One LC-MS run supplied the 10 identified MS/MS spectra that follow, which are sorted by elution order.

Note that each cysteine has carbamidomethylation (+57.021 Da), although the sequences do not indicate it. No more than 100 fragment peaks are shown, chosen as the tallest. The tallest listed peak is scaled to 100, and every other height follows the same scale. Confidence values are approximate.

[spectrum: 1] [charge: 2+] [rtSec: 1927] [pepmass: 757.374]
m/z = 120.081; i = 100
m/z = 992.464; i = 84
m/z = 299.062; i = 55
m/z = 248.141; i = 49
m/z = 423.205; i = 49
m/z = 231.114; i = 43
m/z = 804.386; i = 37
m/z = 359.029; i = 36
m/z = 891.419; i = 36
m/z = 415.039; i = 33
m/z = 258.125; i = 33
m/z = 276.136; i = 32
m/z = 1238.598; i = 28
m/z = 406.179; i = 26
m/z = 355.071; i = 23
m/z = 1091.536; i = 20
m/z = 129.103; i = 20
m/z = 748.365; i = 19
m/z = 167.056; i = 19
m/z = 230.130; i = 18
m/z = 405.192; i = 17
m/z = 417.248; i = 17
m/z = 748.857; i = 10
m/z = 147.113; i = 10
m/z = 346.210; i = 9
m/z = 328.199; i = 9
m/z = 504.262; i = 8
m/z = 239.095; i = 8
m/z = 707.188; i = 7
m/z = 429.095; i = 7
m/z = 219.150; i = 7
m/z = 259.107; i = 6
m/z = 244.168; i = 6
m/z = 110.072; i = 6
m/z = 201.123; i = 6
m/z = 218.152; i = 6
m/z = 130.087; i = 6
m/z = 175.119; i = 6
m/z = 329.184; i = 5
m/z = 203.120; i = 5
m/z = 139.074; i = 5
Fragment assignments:
147.113 y1 +K
218.152 y2 +A
346.210 y3 +Q
417.248 y4 +A
804.386 y8
891.419 y9 +S
992.464 y10 +T
1091.536 y11 +V
1238.598 y12 +F
276.136 b2 +QF
423.205 b3 +F
129.103 y1-H2O
130.087 y1-NH3
201.123 y2-NH3
328.199 y3-H2O
329.184 y3-NH3
258.125 b2-H2O
259.107 b2-NH3
405.192 b3-H2O
406.179 b3-NH3
504.262 b4-H2O
248.141 a2
748.365 precursor-H2O++
748.857 precursor-NH3++
120.081 imm(F)
Potential peptides:
#1 QFFVTSGSNEAQAK [99%]
Elemental formula: C66H100N18O23
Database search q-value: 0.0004
Observed mass: 1512.733 Da

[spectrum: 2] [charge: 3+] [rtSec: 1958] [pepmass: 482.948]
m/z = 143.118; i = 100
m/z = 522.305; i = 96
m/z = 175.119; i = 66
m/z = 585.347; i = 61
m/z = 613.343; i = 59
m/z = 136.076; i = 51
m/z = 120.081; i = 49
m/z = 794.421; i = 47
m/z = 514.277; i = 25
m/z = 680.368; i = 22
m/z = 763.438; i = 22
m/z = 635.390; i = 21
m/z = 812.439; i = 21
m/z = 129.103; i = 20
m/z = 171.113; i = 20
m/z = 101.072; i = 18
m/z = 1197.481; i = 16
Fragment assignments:
175.119 y1 +R
522.305 y4 +YAI
635.390 y5 +I
514.277 b6
613.343 b7 +V
812.439 b9 +AQ
794.421 b9-H2O
585.347 a7
143.118 internal VA-CO
171.113 internal VA
101.072 imm(Q)
136.076 imm(Y)
Potential peptides:
#1 VRGGGSVAQIYAIR [90%]
Elemental formula: C63H107N21O18
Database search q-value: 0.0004
Observed mass: 1445.822 Da

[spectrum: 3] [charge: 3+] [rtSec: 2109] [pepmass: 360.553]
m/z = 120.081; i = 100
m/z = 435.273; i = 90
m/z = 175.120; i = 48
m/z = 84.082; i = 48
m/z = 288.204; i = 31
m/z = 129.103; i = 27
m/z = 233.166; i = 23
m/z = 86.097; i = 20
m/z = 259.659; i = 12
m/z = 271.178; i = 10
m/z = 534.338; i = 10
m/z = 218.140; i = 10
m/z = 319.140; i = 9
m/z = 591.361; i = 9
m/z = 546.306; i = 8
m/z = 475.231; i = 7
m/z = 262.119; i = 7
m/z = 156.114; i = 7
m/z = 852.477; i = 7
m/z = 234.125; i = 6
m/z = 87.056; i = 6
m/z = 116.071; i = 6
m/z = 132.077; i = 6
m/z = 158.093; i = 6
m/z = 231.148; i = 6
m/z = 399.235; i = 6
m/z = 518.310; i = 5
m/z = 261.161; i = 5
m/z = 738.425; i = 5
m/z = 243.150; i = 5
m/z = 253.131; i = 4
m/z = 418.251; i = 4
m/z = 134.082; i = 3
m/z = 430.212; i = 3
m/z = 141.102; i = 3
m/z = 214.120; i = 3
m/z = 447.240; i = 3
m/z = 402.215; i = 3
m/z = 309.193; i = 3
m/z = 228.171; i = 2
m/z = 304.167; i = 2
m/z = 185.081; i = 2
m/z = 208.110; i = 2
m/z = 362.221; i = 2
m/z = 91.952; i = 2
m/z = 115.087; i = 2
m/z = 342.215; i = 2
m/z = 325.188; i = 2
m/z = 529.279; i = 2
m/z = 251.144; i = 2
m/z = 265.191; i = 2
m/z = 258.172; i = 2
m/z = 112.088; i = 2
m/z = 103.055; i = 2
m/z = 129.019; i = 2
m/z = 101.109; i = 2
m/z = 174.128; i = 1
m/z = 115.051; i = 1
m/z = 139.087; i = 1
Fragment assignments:
175.120 y1 +R
288.204 y2 +I
435.273 y3 +F
218.140 y3++
534.338 y4 +V
591.361 y5 +G
738.425 y6 +F
852.477 y7 +N
228.171 b2 +VK
342.215 b3 +N
546.306 b5 +FG
158.093 y1-NH3
271.178 y2-NH3
418.251 y3-NH3
325.188 b3-NH3
529.279 b5-NH3
518.310 a5
233.166 internal FI-CO
234.125 internal NF-CO
261.161 internal FI
262.119 internal NF
304.167 internal FGV
319.140 internal NFG
84.082 imm(K-NH3)
86.097 imm(L/I)
87.056 imm(N)
101.109 imm(K)
112.088 imm(R-NH3)
120.081 imm(F)
Potential peptides:
#1 VKNFGVFIR [98%]
Elemental formula: C52H82N14O11
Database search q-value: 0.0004
Observed mass: 1078.637 Da

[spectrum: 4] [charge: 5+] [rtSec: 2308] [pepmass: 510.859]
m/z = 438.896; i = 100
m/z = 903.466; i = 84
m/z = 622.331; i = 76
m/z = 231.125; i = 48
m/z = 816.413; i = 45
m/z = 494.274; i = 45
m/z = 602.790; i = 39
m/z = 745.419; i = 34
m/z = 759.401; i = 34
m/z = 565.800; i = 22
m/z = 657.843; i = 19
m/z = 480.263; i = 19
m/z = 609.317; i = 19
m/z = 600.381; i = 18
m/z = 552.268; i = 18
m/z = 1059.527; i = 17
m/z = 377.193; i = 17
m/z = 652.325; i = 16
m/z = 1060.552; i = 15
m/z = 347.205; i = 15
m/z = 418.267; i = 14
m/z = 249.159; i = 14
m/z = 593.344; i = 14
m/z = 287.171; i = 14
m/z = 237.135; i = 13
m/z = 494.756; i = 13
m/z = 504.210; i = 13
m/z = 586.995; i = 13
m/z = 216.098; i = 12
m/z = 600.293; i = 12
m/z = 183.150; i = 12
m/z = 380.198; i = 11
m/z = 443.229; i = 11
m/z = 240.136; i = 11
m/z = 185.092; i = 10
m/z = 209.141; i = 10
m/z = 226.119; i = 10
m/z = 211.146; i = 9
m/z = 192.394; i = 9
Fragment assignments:
347.205 y3 +ATR
494.274 y4 +F
622.331 y5 +Q
759.401 y6 +H
380.198 y6++
816.413 y7 +G
494.756 y9++ +TA
552.268 y10++ +D
602.790 y11++ +T
652.325 y12++ +V
240.136 b2-H2O
377.193 b3-H2O
504.210 internal PGSFD
Potential peptides:
#1 EKHPGSFDIVHVTDTAGHQFATR [90%]
Elemental formula: C112H168N34O35
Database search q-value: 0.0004
Observed mass: 2549.259 Da

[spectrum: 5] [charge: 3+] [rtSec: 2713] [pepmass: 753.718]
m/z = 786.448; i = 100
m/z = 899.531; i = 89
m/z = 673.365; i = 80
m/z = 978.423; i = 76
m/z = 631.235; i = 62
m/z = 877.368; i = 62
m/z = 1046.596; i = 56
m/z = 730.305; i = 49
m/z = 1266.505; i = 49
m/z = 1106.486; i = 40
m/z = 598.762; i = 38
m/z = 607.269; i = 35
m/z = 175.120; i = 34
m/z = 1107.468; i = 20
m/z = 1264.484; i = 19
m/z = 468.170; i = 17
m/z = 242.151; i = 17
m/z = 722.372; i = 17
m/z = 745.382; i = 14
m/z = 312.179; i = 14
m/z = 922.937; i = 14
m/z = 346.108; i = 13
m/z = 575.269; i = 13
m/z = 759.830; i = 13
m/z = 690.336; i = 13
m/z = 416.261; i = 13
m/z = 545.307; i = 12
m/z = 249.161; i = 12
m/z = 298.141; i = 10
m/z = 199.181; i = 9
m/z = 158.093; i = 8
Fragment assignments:
175.120 y1 +R
416.261 y3 +IQ
545.307 y4 +E
673.365 y5 +Q
786.448 y6 +L
899.531 y7 +L
1046.596 y8 +F
607.269 b11++
158.093 y1-NH3
346.108 b3-H2O
598.762 b11-NH3++
242.151 internal LQ
Potential peptides:
#1 ESM[Oxidation]VAHQTQNAFLLQEIQR [90%]
Elemental formula: C96H155N29O32S
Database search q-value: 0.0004
Observed mass: 2258.132 Da

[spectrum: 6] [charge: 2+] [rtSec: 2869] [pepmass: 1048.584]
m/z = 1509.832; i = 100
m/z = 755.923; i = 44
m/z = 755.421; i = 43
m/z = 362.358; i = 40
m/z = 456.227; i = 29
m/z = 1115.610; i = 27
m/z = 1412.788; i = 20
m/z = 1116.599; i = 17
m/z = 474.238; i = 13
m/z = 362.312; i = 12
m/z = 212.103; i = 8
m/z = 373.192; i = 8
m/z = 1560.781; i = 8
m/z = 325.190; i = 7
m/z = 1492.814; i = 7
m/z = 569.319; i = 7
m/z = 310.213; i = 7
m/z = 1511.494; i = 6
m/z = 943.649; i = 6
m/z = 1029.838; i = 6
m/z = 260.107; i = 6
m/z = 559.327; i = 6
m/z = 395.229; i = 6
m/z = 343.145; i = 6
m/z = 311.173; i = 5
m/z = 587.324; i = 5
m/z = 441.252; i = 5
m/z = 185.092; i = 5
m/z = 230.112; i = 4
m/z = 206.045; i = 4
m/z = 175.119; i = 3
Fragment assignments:
1115.610 y10
1412.788 y13 +PSI
1509.832 y14 +P
755.421 y14++
373.192 b3 +LMQ
474.238 b4 +T
587.324 b5 +L
1492.814 y14-NH3
456.227 b4-H2O
569.319 b5-H2O
559.327 a5
185.092 internal PS
212.103 internal QT-H2O
230.112 internal QT
260.107 internal MQ
395.229 internal LPPS
755.923 y14++ isotope
Potential peptides:
#1 LMQTLPPSIPTVQVDSNKK [90%]
Elemental formula: C92H158N24O29S
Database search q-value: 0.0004
Observed mass: 2095.153 Da

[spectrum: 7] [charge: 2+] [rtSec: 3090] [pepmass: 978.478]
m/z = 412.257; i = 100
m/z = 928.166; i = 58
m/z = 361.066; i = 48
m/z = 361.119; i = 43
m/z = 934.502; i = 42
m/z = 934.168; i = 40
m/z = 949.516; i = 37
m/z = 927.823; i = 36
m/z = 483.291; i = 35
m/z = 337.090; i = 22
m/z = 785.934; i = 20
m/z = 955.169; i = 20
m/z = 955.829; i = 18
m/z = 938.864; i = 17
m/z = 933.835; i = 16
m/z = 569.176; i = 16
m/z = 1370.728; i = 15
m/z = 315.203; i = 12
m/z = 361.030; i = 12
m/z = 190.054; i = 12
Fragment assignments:
315.203 y3 +PAK
412.257 y4 +P
483.291 y5 +A
190.054 b1 +[Acetyl]-M[Oxidation]
337.090 b2 +M[Oxidation]
569.176 b4-H2O
Potential peptides:
#1 [Acetyl]-M[Oxidation]M[Oxidation]SYGYQQTPIVAPPAK [90%]
Elemental formula: C87H134N20O27S2
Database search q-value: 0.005
Observed mass: 1954.941 Da

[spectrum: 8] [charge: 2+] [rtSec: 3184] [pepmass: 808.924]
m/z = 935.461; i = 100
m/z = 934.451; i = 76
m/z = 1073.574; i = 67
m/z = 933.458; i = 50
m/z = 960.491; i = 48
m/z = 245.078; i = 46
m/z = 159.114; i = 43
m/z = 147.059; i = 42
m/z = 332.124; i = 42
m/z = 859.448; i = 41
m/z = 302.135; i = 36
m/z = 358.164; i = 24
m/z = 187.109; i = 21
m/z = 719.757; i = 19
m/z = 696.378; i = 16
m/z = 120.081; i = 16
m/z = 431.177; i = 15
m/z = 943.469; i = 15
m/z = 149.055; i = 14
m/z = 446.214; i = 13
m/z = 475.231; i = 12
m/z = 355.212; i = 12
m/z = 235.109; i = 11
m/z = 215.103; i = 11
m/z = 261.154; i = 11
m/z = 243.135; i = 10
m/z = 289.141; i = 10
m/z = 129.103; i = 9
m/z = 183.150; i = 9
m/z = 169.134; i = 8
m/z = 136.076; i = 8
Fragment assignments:
355.212 y3 +HAK
696.378 y6 +INN
859.448 y7 +Y
960.491 y8 +T
1073.574 y9 +L
187.109 b2 +SV
302.135 b3 +D
431.177 b4 +E
129.103 y1-H2O
943.469 y8-NH3
159.114 a2
358.164 internal DEL
136.076 imm(Y)
Potential peptides:
#1 SVDELLTYINNHAK [99%]
Elemental formula: C71H113N19O24
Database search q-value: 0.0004
Observed mass: 1615.833 Da

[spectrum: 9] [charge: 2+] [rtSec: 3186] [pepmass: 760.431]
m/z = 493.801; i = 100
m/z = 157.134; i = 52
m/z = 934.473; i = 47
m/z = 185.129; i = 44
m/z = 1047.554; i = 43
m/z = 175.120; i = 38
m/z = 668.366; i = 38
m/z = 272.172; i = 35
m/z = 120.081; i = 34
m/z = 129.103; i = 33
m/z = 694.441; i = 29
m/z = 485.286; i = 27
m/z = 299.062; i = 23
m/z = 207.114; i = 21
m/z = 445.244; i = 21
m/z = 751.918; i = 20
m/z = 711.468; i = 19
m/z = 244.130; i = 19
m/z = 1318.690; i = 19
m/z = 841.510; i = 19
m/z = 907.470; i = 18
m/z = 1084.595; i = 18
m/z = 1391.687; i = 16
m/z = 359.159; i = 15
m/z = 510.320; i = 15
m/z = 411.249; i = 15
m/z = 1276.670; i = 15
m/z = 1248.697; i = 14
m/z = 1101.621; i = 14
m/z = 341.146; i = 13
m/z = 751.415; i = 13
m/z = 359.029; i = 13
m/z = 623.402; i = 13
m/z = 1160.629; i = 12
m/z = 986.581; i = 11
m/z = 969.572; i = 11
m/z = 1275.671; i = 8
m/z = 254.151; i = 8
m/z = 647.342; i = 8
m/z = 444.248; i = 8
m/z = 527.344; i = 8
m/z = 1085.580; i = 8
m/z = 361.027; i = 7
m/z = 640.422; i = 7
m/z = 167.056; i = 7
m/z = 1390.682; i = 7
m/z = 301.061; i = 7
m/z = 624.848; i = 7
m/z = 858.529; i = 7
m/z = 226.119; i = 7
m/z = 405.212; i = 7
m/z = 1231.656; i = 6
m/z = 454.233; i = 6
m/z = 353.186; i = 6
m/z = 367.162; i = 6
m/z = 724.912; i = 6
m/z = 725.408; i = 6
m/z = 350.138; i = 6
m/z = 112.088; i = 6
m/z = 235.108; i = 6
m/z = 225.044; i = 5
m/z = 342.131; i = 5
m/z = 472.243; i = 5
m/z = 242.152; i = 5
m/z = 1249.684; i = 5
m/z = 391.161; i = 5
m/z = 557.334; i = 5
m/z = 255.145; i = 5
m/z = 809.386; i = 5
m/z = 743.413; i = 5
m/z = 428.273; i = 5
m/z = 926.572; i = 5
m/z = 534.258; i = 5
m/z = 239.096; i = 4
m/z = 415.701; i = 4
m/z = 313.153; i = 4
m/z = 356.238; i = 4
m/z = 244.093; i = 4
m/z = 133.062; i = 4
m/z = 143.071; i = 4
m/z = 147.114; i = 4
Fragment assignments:
175.120 y1 +R
272.172 y2 +P
428.273 y3 +R
527.344 y4 +V
640.422 y5 +L
711.468 y6 +A
356.238 y6++
858.529 y7 +F
986.581 y8 +Q
493.801 y8++
1101.621 y9 +D
668.366 y11++ +SF
724.912 y12++ +L
185.129 b2 +AL
534.258 b5 +SFD
809.386 b7 +QF
1248.697 b11
624.848 b11++
255.145 y2-NH3
411.249 y3-NH3
510.320 y4-NH3
623.402 y5-NH3
694.441 y6-NH3
841.510 y7-NH3
969.572 y8-NH3
485.286 y8-NH3++
1084.595 y9-NH3
1318.690 y11-NH3
254.151 b3-H2O
1231.656 b11-NH3
157.134 a2
751.415 precursor-H2O++
751.918 precursor-NH3++
207.114 internal SF-CO
235.108 internal SF
244.093 internal DQ
350.138 internal SFD
391.161 internal FDQ
112.088 imm(R-NH3)
120.081 imm(F)
725.408 y12++ isotope
Potential peptides:
#1 ALSFDQFALVRPR [99%]
Elemental formula: C70H110N20O18
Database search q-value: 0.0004
Observed mass: 1518.847 Da

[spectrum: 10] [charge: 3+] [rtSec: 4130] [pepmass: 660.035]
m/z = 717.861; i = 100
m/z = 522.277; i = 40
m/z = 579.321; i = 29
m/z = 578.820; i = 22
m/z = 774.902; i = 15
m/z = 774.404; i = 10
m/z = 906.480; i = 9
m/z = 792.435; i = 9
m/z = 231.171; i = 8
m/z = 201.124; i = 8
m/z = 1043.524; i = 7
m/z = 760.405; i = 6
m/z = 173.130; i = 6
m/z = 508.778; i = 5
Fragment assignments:
231.171 y2 +LV
579.321 b6
792.435 b8 +NV
906.480 b9 +N
1043.524 b10 +H
522.277 b10++
578.820 b11++ +I
717.861 b13++ +YD
774.404 b14++ +I
173.130 internal IS-CO
201.124 internal IS
774.902 b14++ isotope
Potential peptides:
#1 TGVAHLNVNHIYDIISLV [90%]
Elemental formula: C90H144N24O26
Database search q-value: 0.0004
Observed mass: 1977.083 Da

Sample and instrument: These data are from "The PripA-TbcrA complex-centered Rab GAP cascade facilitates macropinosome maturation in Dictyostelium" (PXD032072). Sample from Dictyostelium discoideum. Digestion enzyme: trypsin. Which instrument and fragmentation? Q Exactive and HCD.